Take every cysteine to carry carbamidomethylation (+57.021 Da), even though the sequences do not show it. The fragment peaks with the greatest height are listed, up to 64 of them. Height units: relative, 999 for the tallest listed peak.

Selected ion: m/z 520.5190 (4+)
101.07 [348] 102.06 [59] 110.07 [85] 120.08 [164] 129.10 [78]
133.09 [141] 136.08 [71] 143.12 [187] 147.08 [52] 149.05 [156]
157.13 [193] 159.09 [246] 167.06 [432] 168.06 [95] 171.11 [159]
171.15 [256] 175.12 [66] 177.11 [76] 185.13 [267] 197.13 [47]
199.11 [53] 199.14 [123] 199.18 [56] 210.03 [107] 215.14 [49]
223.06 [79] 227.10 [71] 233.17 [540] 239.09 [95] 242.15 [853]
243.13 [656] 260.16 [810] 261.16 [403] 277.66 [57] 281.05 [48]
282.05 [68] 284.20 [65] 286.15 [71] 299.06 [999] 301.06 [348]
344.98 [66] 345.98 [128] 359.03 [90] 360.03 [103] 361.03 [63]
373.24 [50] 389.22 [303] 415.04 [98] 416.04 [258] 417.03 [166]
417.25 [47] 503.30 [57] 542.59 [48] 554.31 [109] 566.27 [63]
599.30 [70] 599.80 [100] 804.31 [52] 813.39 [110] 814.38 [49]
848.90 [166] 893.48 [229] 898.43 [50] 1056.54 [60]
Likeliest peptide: IAVVASSEEHYPELHLER (prob. 99%)
Mods: none; Monoisotopic mass: 2078.0433 Da; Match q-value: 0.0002; Protein match: 4a-hydroxytetrahydrobiopterin dehydratase (AXG93_2415s1570, A0A176VWP9); Species: Marchantia polymorpha
Annotation: 185.13 b2, 893.48 y7, 157.13 a2, 848.90 y14++, 813.39 y13++, 554.31 y4, 110.07 imm(H), 136.08 imm(Y), 286.15 y2-H2O, 599.30 y15+++, 175.12 y1, 284.20 b3, 566.27 y14+++, 1056.54 y8, 102.06 imm(E), 277.66 y4++, 898.43 y15++, 542.59 y13+++, 417.25 y3

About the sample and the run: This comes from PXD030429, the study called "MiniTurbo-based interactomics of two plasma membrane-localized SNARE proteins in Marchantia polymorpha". This one is from Marchantia polymorpha. Streptavidin or Myc-Trap pulldown, on-bead trypsin digestion, stage-tip desalting; nanoLC C18 (EASY-nLC) coupled to Q Exactive (Plus), DDA Top10/Top15 HCD. Digestion: trypsin. The fragmentation method was HCD, and the measurements were made on Q Exactive.